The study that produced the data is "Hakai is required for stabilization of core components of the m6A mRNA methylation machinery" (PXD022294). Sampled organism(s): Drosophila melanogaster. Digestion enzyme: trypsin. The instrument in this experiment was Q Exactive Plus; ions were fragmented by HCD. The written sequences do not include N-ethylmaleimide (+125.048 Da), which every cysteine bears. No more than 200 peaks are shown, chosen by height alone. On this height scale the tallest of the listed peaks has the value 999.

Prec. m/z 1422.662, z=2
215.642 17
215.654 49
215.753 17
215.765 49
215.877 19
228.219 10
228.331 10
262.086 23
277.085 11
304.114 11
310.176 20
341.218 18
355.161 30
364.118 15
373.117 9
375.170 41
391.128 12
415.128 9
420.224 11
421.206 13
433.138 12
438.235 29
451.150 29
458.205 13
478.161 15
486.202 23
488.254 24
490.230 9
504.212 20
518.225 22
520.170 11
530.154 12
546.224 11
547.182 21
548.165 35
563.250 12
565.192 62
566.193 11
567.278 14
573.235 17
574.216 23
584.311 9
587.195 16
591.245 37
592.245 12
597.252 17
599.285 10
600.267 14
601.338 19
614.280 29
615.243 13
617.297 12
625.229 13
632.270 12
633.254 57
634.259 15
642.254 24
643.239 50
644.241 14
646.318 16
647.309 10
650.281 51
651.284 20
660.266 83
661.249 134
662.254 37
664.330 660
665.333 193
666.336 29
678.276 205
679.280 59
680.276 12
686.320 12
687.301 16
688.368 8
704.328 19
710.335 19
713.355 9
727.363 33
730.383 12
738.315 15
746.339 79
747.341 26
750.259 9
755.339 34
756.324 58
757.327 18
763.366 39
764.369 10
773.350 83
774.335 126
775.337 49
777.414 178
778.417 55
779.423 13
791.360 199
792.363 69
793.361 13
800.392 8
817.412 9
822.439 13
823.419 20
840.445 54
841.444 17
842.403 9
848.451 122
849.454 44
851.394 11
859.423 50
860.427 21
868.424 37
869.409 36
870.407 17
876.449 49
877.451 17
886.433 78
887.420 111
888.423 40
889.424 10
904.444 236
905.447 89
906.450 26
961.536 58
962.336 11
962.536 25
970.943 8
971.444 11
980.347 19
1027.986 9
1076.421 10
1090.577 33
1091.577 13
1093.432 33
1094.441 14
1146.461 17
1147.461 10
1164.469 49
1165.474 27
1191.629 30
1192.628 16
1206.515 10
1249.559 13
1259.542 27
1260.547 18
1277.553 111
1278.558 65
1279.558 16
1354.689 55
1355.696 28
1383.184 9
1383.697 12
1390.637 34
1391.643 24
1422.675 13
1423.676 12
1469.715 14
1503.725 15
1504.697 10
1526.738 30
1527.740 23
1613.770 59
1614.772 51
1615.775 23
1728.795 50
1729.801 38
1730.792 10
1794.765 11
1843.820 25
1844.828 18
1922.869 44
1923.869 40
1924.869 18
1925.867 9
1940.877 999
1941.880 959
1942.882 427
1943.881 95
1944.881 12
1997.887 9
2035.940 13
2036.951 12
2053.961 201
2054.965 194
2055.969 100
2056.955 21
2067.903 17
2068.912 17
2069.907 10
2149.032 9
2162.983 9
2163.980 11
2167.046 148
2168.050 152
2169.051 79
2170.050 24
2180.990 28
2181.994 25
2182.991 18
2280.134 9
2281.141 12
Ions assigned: 262.086 is int. M(+15.99)N, 277.085 is int. EM(+15.99), 304.114 is b3, 310.176 is y2, 341.218 is int. NIL, 355.161 is int. PEQ, 364.118 is int. SEM(+15.99), 373.117 is int. EM(+15.99)N-H2O, 375.170 is int. M(+15.99)NI, 391.128 is int. EM(+15.99)N, 420.224 is y3-H2O, 421.206 is y3-NH3, 433.138 is b4-H2O, 438.235 is y3, 451.150 is b4, 478.161 is int. SEM(+15.99)N, 488.254 is int. M(+15.99)NIL, 504.212 is int. EM(+15.99)NI, 518.225 is int. PEQY, 547.182 is b5-H2O, 548.165 is b5-NH3, 565.192 is b5, 566.193 is b5 isotope, 567.278 is y4, 587.195 is int. PDDSGD, 614.280 is b6-CH4SO, 646.318 is y5-H2O, 647.309 is y5-NH3, 650.281 is a6, 651.284 is a6 isotope, 660.266 is b6-H2O, 661.249 is b6-NH3, 662.254 is b6-NH3 isotope, 664.330 is y5, 665.333 is y5 isotope, 666.336 is y5 2nd isotope, 678.276 is b6, 679.280 is b6 isotope, 727.363 is b7-CH4SO, 763.366 is a7, 764.369 is a7 isotope, 773.350 is b7-H2O, 774.335 is b7-NH3, 775.337 is b7-NH3 isotope, 777.414 is y6, 778.417 is y6 isotope, 779.423 is y6 2nd isotope, 791.360 is b7, 792.363 is b7 isotope, 793.361 is b7 2nd isotope, 840.445 is b8-CH4SO, 841.444 is b8-CH4SO isotope, 848.451 is y7, 849.454 is y7 isotope, 876.449 is a8, 877.451 is a8 isotope, 886.433 is b8-H2O, 887.420 is b8-NH3, 888.423 is b8-NH3 isotope, 889.424 is b8-NH3 2nd isotope, 904.444 is b8, 905.447 is b8 isotope, 906.450 is b8 2nd isotope, 961.536 is y8, 962.536 is y8 isotope, 970.943 is y17 2+, 971.444 is y17 2+ isotope, 1090.577 is y9, 1091.577 is y9 isotope, 1191.629 is y10, 1192.628 is y10 isotope, 1354.689 is y11, 1355.696 is y11 isotope, 1469.715 is y12, 1526.738 is y13, 1527.740 is y13 isotope, 1613.770 is y14, 1614.772 is y14 isotope, 1615.775 is y14 2nd isotope, 1728.795 is y15, 1729.801 is y15 isotope, 1730.792 is y15 2nd isotope, 1843.820 is y16, 1844.828 is y16 isotope, 1922.869 is y17-H2O, 1923.869 is y17-H2O isotope, 1924.869 is y17-H2O 2nd isotope, 1925.867 is y17-H2O 3rd isotope, 1940.877 is y17, 1941.880 is y17 isotope, 1942.882 is y17 2nd isotope, 1943.881 is y17 3rd isotope, 2035.940 is y18-H2O, 2036.951 is y18-H2O isotope, 2053.961 is y18, 2054.965 is y18 isotope, 2055.969 is y18 2nd isotope, 2056.955 is y18 3rd isotope, 2067.903 is b19, 2068.912 is b19 isotope, 2069.907 is b19 2nd isotope, 2149.032 is y19-H2O, 2162.983 is b20-H2O, 2163.980 is b20-H2O isotope, 2167.046 is y19, 2168.050 is y19 isotope, 2169.051 is y19 2nd isotope, 2170.050 is y19 3rd isotope, 2180.990 is b20, 2181.994 is b20 isotope, 2182.991 is b20 2nd isotope, 2280.134 is y20, 2281.141 is y20 isotope
Likeliest peptide: SSEM(+15.99)NILLPDDSGDYTELALPEQYK, 99%
Formula: C123H190N28O47S; Theoretical neutral mass: 2843.3059 Da; Intensity explained: 82%; Bond coverage: 21 of 24; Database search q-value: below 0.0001; From protein: Adenylyl cyclase-associated protein (capt, Q9VPX6); Precursor neutral mass: 2843.309 Da